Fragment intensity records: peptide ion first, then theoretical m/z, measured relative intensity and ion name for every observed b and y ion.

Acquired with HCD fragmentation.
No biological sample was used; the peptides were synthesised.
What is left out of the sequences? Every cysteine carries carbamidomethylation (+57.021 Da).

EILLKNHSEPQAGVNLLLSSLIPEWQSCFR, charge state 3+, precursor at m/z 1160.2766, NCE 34
<pre>
#1 175.1190 6 [y1]
#2 243.1339 11 [b2]
#3 356.2180 10 [b3]
#4 469.3021 3 [b4]
#5 482.2180 2 [y3]
#6 555.2453 3 [y8^2+]
#7 569.2501 4 [y4]
#8 645.3461 2 [b11^2+]
#9 697.3086 3 [y5]
#10 709.3754 4 [b13^2+]
#11 758.9095 3 [b14^2+]
#12 815.9310 14 [b15^2+]
#13 872.4730 17 [b16^2+]
#14 883.3879 12 [y6]
#15 929.0151 7 [b17^2+]
#16 935.5309 2 [b8]
#17 985.5571 2 [b18^2+]
#18 1012.4305 4 [y7]
#19 1064.5735 10 [b9]
#20 1109.4833 100 [y8]
#21 1159.6017 5 [y20^2+]
#22 1222.5674 25 [y9]
#23 1289.6848 2 [b11]
#24 1335.6514 8 [y10]
#25 1360.7219 2 [b12]
#26 1422.6835 8 [y11]
#27 1509.7155 17 [y12]
#28 1516.8118 3 [b14]
#29 1622.7996 10 [y13]
#30 1630.8547 2 [b15]
#31 1735.8835 3 [y14]
</pre>

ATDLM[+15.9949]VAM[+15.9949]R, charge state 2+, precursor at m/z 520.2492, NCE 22
<pre>
#1 173.0921 61 [b2]
#2 175.1190 18 [y1]
#3 288.1190 52 [b3]
#4 320.1513 9 [y5^2+]
#5 322.1544 25 [y2]
#6 376.6933 25 [y6^2+]
#7 393.1915 73 [y3]
#8 401.2031 30 [b4]
#9 434.2068 70 [y7^2+]
#10 484.7306 57 [y8^2+]
#11 492.2599 82 [y4]
#12 548.2385 30 [b5]
#13 639.2953 100 [y5]
#14 647.3069 20 [b6]
#15 718.3440 7 [b7]
#16 752.3793 32 [y6]
#17 865.3794 7 [b8]
#18 867.4063 82 [y7]
</pre>

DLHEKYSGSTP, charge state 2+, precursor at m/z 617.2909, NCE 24
<pre>
#1 116.0706 45 [y1]
#2 217.1183 15 [y2]
#3 229.1183 1 [b2]
#4 366.1772 11 [b3]
#5 495.2198 7 [b4]
#6 503.2354 42 [y9^2+]
#7 509.2354 4 [b9^2+]
#8 559.7593 100 [b10^2+]
#9 611.2672 1 [y6]
#10 623.3148 3 [b5]
#11 739.3621 5 [y7]
#12 786.3781 3 [b6]
#13 868.4047 10 [y8]
#14 873.4101 4 [b7]
#15 930.4316 3 [b8]
#16 1005.4636 3 [y9]
#17 1017.4636 11 [b9]
#18 1118.5112 31 [b10]
</pre>

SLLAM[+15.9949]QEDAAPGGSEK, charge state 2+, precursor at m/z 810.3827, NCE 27
<pre>
#1 147.1128 3 [y1]
#2 201.1234 22 [b2]
#3 276.1554 2 [y2]
#4 314.2074 22 [b3]
#5 363.1874 4 [y3]
#6 385.2445 11 [b4]
#7 420.2089 3 [y4]
#8 477.2303 4 [y5]
#9 532.2800 4 [b5]
#10 544.7463 2 [y11^2+]
#11 574.2831 100 [y6]
#12 618.2640 10 [y12^2+]
#13 645.3203 18 [y7]
#14 653.7827 7 [y13^2+]
#15 660.3385 2 [b6]
#16 710.3246 13 [y14^2+]
#17 716.3574 12 [y8]
#18 789.3811 3 [b7]
#19 831.3843 19 [y9]
#20 904.4081 1 [b8]
#21 960.4269 22 [y10]
#22 975.4452 4 [b9]
#23 1046.4823 9 [b10]
#24 1088.4855 22 [y11]
#25 1235.5209 17 [y12]
#26 1306.5580 15 [y13]
#27 1419.6421 3 [y14]
</pre>

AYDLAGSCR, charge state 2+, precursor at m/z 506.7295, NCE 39
<pre>
#1 175.1190 23 [y1]
#2 235.1077 44 [b2]
#3 335.1496 6 [y2]
#4 350.1347 57 [b3]
#5 422.1816 7 [y3]
#6 479.2031 72 [y4]
#7 550.2402 100 [y5]
#8 663.3243 60 [y6]
#9 778.3512 74 [y7]
#10 941.4146 2 [y8]
</pre>

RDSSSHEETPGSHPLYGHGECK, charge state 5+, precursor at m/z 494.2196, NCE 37
<pre>
#1 147.1128 41 [y1]
#2 224.1016 21 [b6^3+]
#3 272.1353 8 [b2]
#4 307.1435 62 [y2]
#5 315.6368 16 [y5^2+]
#6 335.6488 48 [b6^2+]
#7 344.1476 10 [y6^2+]
#8 354.1675 23 [y9^3+]
#9 400.1701 77 [b7^2+]
#10 425.6793 13 [y7^2+]
#11 446.1994 21 [b4]
#12 464.6914 79 [b8^2+]
#13 469.8676 17 [b13^3+]
#14 480.2226 23 [y13^3+]
#15 482.2213 27 [y8^2+]
#16 493.2075 90 [y4]
#17 515.2152 98 [b9^2+]
#18 530.7477 41 [y9^2+]
#19 533.2314 100 [b5]
#20 592.2523 39 [b11^2+]
#21 613.2748 12 [b17^3+]
#22 630.2664 25 [y5]
#23 635.7684 18 [b12^2+]
#24 670.2903 38 [b6]
#25 671.3038 21 [y12^2+]
#26 687.2879 43 [y6]
#27 704.2978 8 [b13^2+]
#28 719.8303 16 [y13^2+]
#29 799.3329 17 [b7]
#30 850.3512 64 [y7]
#31 928.3755 22 [b8]
#32 963.4353 29 [y8]
#33 1029.4232 23 [b9]
#34 1060.4880 31 [y9]
#35 1270.5294 8 [b12]
</pre>

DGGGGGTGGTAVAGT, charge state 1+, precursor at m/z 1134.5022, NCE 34
<pre>
#1 120.0655 3 [y1]
#2 177.0870 10 [y2]
#3 230.0771 17 [b3]
#4 248.1241 7 [y3]
#5 287.0986 37 [b4]
#6 344.1201 43 [b5]
#7 347.1925 10 [y4]
#8 401.1415 50 [b6]
#9 418.2296 7 [y5]
#10 502.1892 100 [b7]
#11 559.2107 50 [b8]
#12 616.2321 47 [b9]
#13 717.2798 67 [b10]
#14 788.3170 80 [b11]
#15 887.3854 27 [b12]
#16 958.4225 7 [b13]
</pre>

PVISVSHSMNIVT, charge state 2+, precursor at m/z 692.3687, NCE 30
<pre>
#1 120.0655 4 [y1]
#2 197.1284 31 [b2]
#3 219.1339 13 [y2]
#4 310.2125 8 [b3]
#5 397.2445 3 [b4]
#6 404.2216 4 [b8^2+]
#7 469.7419 5 [b9^2+]
#8 526.7633 100 [b10^2+]
#9 583.3054 23 [b11^2+]
#10 720.4039 3 [b7]
#11 807.4359 3 [b8]
#12 888.4244 2 [y8]
#13 938.4764 7 [b9]
#14 1052.5193 43 [b10]
#15 1074.5248 3 [y10]
#16 1165.6034 27 [b11]
#17 1187.6089 5 [y11]
#18 1264.6719 1 [b12]
</pre>

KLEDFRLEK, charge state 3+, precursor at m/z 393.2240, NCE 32
<pre>
#1 147.1128 43 [y1]
#2 242.1863 5 [b2]
#3 276.1554 5 [y2]
#4 346.7081 100 [y5^2+]
#5 371.2289 5 [b3]
#6 389.2395 5 [y3]
#7 395.2163 6 [b6^2+]
#8 404.2216 7 [y6^2+]
#9 451.7584 2 [b7^2+]
#10 468.7429 18 [y7^2+]
#11 486.2558 16 [b4]
#12 516.2797 6 [b8^2+]
#13 525.2849 33 [y8^2+]
#14 545.3406 9 [y4]
#15 692.4090 41 [y5]
#16 789.4254 6 [b6]
#17 807.4359 53 [y6]
#18 936.4785 36 [y7]
</pre>